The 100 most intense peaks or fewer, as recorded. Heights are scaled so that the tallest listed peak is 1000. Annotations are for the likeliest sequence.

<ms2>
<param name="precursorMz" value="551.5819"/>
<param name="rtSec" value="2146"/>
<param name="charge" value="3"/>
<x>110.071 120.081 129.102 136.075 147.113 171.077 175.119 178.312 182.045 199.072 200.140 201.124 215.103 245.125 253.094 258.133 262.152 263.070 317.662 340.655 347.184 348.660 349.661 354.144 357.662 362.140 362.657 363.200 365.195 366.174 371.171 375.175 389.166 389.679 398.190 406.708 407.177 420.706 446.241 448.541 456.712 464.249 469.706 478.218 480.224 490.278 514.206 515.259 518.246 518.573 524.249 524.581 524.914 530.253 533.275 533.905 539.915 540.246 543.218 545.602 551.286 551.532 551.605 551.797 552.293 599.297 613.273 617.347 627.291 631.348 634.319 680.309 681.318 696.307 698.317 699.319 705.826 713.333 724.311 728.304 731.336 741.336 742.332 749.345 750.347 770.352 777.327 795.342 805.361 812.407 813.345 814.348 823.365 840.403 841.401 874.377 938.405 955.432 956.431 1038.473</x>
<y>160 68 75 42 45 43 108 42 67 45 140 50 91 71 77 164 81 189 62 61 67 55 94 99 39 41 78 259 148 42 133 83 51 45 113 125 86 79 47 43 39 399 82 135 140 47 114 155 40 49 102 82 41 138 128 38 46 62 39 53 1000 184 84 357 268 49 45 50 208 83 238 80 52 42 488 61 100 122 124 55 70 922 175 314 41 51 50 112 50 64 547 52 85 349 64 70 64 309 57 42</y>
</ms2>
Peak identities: b(6) at 741.34, y(7) at 813.35, y(6) at 698.32, y(4) at 464.25, b(7) at 840.40, y(7)-CH4SO at 749.35, b(8) at 955.43, y(3) at 363.20, y(6)-CH4SO at 634.32, b(5) at 627.29, internal-DM[+15.9949] at 263.07, immonium H at 110.07, b(3) at 365.20, b(4) at 480.22, a(2) at 200.14, p-CH4SO+++ at 530.25, b(8)++ at 478.22, b(6)++ at 371.17, y(5)-H2O at 533.28, b(6)-NH3 at 724.31, internal-HDFN at 514.21, y(1) at 175.12, y(6)++ at 349.66, internal-VD at 215.10, y(7)++ at 407.18, y(7)-CH4SO++ at 375.18, b(8)-NH3++ at 469.71, y(2) at 262.15, y(6)-H2O at 680.31, b(7)++ at 420.71, b(6)-NH3++ at 362.66, internal-HD at 253.09, y(2)-NH3 at 245.13, immonium F at 120.08, b(3)-H2O at 347.18, b(8)-NH3 at 938.41, a(7) at 812.41, b(7) iso1 at 841.40, y(6)-CH4SO++ at 317.66, y(6)-H2O++ at 340.66, y(6) iso1 at 699.32, b(8) iso1 at 956.43, y(6)-H2O iso1 at 681.32, y(7) iso1 at 814.35, a(5) at 599.30, y(4)-H2O at 446.24, b(12)++ at 696.31, b(9)-CH4SO at 1038.47, y(7)-CH4SO iso1 at 750.35, internal-VDM[+15.9949] at 362.14, y(8)++ at 456.71
Proposed peptides:
#1 NLHDFNVDM[+15.9949]STTSR, 99%
Modified residues: oxidation on M9
Molecular formula: C67H105N21O26S
Calculated monoisotopic mass: 1651.7260 Da
Mass error: -1.3 ppm
Matched intensity: 60%
Bonds covered: 10 of 13
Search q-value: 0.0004
Neutral mass: 1651.724 Da
Residues the ladder does not order: N1-H3, M9-S10

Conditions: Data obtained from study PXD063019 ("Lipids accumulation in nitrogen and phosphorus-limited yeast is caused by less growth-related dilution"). The study's record names Yarrowia lipolytica and Rhodotorula toruloides. Sample details: strain: IFO0880; material: cells; method: label-free data-dependent acquisition, Orbitrap Fusion Lumos. The proteins were cleaved with trypsin. Ions fragmented via HCD.